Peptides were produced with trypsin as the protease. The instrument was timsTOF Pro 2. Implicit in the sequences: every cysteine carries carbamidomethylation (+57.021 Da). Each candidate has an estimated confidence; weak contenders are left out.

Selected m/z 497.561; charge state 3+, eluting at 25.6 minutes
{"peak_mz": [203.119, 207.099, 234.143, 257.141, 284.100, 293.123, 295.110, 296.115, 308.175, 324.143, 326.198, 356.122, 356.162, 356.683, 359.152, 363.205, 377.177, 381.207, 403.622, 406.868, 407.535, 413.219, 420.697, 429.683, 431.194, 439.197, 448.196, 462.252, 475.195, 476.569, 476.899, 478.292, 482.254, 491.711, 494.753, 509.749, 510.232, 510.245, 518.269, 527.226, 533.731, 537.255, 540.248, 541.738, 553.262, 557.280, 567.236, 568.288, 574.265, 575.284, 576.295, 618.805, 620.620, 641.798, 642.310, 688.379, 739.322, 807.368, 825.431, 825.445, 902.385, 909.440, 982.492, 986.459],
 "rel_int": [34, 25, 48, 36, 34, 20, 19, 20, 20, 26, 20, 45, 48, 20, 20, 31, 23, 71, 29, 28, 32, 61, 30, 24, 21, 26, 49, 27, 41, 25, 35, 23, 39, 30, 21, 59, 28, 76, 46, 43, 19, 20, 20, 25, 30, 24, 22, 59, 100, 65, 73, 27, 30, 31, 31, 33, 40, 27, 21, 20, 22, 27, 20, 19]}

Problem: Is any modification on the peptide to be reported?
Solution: Yes; cyclisation to pyroglutamate on the N-terminus and oxidation on M3.

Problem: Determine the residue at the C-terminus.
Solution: K = lysine.

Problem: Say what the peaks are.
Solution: 234.14 y2 +SK, 381.21 y3 +F, 518.27 y4 +H, 575.28 y5 +G, 688.38 y6 +L, 825.43 y7 +H, 413.22 y7^2+, 494.75 y8^2+ +Y, 568.29 y9^2+ +F, 641.80 y10^2+ +M[Oxidation], 356.12 b3 +[Gln->pyro-Glu]-QPM[Oxidation], 363.21 y3-H2O, 557.28 y5-H2O, 439.20 b4-CH4SO, 448.20 FYH internal

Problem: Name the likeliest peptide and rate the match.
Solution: {"[Gln->pyro-Glu]-QPM[Oxidation]FYHLGHFSK": "99%"}